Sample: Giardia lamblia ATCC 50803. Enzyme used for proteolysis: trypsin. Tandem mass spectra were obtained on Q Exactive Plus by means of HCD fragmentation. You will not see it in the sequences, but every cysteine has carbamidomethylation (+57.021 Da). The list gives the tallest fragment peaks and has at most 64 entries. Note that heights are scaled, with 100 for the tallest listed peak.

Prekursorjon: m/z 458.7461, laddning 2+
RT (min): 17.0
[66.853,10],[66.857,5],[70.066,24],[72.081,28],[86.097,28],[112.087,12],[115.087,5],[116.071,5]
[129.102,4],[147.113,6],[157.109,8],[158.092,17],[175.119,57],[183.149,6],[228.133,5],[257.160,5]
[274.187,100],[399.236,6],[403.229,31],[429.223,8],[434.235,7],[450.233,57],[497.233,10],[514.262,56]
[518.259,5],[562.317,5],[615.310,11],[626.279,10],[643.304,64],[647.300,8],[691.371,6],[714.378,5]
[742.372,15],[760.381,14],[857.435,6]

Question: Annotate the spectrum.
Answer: 72.081 -> imm. V, 86.097 -> imm. L/I, 112.087 -> imm. R-17, 157.109 -> y1-18, 158.092 -> y1-17, 175.119 -> y1, 257.160 -> y2-17, 274.187 -> y2, 399.236 -> b3, 403.229 -> y3, 450.233 -> precursor-17(2+), 497.233 -> b4-17, 514.262 -> b4, 518.259 -> y4, 615.310 -> a5, 626.279 -> b5-17, 643.304 -> b5, 647.300 -> y5, 714.378 -> a6, 742.372 -> b6, 760.381 -> y6

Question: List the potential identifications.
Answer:
  RLEDEVR [near certain]

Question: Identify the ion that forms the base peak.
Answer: The annotation at m/z 274.187 is y2, which stands for the last 2 residues (VR), charge 1+.

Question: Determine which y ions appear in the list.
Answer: y1, y2, y3, y4, y5 and y6.

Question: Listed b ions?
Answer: b3, b4, b5 and b6.